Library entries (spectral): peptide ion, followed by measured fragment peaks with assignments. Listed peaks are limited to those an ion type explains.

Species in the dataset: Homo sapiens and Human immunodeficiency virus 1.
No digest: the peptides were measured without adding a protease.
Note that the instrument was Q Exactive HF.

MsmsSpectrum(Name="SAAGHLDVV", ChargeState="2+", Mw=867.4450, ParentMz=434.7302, mzs=np.array([72.081,86.096,110.071,118.087,131.082,159.076,266.125,382.209,519.268,537.278,652.305]), intensities=np.array([100,31,6,9,18,9,3,3,4,7,4]), assignment=["V immonium","L/I immonium","H immonium","y1","a2","b2","int(AGH)","y8-H2O++","b6-H2O","b6","b7"])
Chance of being right: 95%

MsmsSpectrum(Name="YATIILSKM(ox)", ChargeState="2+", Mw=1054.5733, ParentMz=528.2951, mzs=np.array([74.060,84.081,86.097,136.076,166.053,187.144,197.128,199.181,207.113,215.139,227.175,235.108,294.148,318.145,328.223,336.155,381.180,431.229,494.264,543.350,607.348,720.432,821.478,874.505]), intensities=np.array([21,34,77,78,28,36,13,9,100,23,8,68,27,39,9,36,45,18,50,12,86,18,21,12]), assignment=["T immonium","K-NH3 immonium","L/I immonium","Y immonium","y1","int(TI-CO)","int(TI-H2O)","int(II-CO)","a2","int(TI)","int(II)","b2","y2","b3-H2O","int(TII)","b3","y3","b4-H2O","y4","y5-CH4SO","y5","y6","y7","y8-H2O"])
Chance of being right: 99%

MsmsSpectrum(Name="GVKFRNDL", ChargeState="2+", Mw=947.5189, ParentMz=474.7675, mzs=np.array([72.081,84.081,86.097,120.081,129.102,132.102,157.097,432.259,517.273,533.246,664.341,775.409,792.435,817.433,891.504,948.525]), intensities=np.array([12,16,23,20,100,2,6,2,7,4,38,16,53,13,4,49]), assignment=["V immonium","K-NH3 immonium","L/I immonium","F immonium","a2","y1","b2","b4","y4","int(FRND)","y5","y6-NH3","y6","b7","y7","p"])
Chance of being right: 99%